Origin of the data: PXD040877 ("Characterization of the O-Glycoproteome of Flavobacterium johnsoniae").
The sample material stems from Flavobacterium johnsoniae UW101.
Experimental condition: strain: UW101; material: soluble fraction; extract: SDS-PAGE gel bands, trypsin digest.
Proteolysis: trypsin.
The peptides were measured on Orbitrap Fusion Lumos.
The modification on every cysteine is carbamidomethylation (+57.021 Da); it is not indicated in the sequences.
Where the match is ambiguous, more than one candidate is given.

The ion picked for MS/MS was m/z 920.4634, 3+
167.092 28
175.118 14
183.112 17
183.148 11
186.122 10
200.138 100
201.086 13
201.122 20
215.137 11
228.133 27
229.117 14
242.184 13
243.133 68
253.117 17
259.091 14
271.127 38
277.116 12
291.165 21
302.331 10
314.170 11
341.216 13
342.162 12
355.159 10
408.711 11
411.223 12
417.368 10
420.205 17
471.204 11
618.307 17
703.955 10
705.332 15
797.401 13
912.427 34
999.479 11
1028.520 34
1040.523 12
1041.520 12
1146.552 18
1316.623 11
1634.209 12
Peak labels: 186.122 y2-H2O | 200.138 a2 | 228.133 b2 | 291.165 y3 | 341.216 b3 | 420.205 y4 | 797.401 y7 | 912.427 y8 | 1040.523 y9 | 1041.520 y9 isotope | 1316.623 y11
Top hit: NILEEEFIKDLVFEKN(deam)YTLESGK [90%]
Chemical formula: C126H195N27O42
Precursor mass error: -9.7 ppm
Backbone bonds with an ion: 8 of 22
Source protein: DUF4268 domain-containing protein (Fjoh_2392, A5FH96)
Protein's organism: Flavobacterium johnsoniae
Neutral mass: 2758.368 Da